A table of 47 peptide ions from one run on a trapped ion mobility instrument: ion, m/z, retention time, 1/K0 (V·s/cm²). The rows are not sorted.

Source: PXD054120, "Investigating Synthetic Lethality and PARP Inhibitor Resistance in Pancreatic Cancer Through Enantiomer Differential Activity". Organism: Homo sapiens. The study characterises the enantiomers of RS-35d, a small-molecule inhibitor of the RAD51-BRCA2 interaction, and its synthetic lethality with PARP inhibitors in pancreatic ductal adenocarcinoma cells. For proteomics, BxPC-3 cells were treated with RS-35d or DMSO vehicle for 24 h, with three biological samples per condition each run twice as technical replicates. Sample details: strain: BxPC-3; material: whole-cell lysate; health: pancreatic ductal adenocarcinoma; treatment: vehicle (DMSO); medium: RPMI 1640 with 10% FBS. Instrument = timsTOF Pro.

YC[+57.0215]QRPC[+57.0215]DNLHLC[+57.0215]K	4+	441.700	18.9	0.786
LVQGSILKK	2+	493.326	17.3	0.879
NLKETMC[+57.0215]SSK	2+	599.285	7.6	0.900
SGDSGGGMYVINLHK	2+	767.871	28.6	1.081
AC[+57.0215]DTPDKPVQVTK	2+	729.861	15.4	1.008
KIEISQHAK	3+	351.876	10.3	0.699
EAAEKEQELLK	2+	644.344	17.9	0.986
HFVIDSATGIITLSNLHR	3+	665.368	41.2	0.990
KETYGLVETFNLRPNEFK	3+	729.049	37.4	0.995
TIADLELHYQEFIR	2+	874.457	43.6	1.144
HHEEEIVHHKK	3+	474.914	3.4	0.762
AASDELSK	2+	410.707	7.9	0.746
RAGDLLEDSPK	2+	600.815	19.9	0.933
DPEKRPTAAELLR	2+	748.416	21.7	1.032
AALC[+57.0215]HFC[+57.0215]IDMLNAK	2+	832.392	37.6	1.109
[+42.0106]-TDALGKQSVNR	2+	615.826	18.1	0.941
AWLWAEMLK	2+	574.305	51.1	0.905
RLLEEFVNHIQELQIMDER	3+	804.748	47.9	0.958
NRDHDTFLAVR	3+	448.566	19.4	0.779
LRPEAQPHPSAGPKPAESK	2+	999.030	7.3	1.152
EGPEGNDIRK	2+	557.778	19.6	0.866
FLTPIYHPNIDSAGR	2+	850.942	33.5	1.082
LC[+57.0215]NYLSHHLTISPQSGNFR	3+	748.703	31.2	0.907
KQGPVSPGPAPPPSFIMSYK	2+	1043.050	52.6	1.207
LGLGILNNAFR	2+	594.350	45.7	0.925
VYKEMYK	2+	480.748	12.6	0.823
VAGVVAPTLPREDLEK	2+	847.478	31.5	1.133
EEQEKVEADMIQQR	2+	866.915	19.5	1.057
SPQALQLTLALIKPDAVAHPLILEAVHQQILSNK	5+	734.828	54.0	1.045
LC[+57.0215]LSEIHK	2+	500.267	20.2	0.827
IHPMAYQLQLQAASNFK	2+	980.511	36.6	1.188
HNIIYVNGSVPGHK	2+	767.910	20.8	1.067
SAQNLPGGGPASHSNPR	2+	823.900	14.5	1.049
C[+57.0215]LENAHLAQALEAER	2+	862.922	29.5	1.104
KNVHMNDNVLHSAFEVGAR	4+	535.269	26.8	0.856
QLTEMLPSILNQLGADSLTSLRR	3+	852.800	57.1	1.076
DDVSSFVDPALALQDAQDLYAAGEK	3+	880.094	57.8	0.982
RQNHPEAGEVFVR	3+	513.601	16.7	0.853
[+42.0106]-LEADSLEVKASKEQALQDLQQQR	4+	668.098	47.9	0.930
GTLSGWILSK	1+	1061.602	38.8	1.245
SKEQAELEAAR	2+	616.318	13.8	0.927
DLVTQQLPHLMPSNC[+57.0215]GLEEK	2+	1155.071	41.3	1.242
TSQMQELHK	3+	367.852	7.5	0.672
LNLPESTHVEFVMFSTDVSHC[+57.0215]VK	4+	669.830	43.7	0.956
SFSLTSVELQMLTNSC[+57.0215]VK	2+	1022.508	51.4	1.301
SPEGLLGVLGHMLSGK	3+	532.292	56.7	0.843
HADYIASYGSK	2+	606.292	17.6	0.919